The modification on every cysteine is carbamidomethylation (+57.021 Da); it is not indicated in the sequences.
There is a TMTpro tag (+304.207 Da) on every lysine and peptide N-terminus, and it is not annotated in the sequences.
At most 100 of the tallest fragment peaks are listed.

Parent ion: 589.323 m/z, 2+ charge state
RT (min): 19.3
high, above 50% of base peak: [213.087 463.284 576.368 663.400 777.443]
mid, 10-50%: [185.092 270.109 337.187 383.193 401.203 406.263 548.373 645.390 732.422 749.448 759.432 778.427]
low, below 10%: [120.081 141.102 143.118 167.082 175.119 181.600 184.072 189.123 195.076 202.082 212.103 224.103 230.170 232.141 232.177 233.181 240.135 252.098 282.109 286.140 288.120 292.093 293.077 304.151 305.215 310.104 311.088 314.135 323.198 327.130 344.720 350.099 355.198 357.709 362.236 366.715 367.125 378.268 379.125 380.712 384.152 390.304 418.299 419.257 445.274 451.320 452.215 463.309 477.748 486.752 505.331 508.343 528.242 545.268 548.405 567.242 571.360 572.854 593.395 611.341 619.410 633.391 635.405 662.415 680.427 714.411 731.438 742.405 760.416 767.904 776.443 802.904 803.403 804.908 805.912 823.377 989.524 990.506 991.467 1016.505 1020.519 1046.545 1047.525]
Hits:
1. TGLSNPDGL (confidence 99%)
Backbone bonds with an ion: 8 of 8
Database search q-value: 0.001
Species: Mus musculus
Residues the ladder does not order: none
Assigned peaks:
m/z 189.12: y2 +GL
m/z 304.15: y3 +D
m/z 401.20: y4 +P
m/z 406.26: b1 +T
m/z 463.28: b2 +G
m/z 576.37: b3 +L
m/z 663.40: b4 +S
m/z 777.44: b5 +N
m/z 989.52: b7 +PD
m/z 1046.55: b8 +G
m/z 286.14: y3-18
m/z 383.19: y4-18
m/z 445.27: b2-18
m/z 645.39: b4-18
m/z 759.43: b5-18
m/z 760.42: b5-17
m/z 378.27: a1
m/z 548.37: a3
m/z 635.41: a4
m/z 749.45: a5
m/z 184.07: internal SN-18
m/z 185.09: internal PD-28
m/z 202.08: internal SN
m/z 212.10: internal NP
m/z 213.09: internal PD
m/z 270.11: internal PDG
m/z 327.13: internal NPD
m/z 384.15: internal NPDG
m/z 305.22: tag ion

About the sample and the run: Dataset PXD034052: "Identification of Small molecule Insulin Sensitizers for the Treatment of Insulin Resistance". Origin (species): Mus musculus. Conditions of this sample: multiplex: pooled TMTpro-16plex channels of mixed experimental conditions. Enzymatic digestion was performed using trypsin. Spectra were recorded on Orbitrap Eclipse using HCD fragmentation.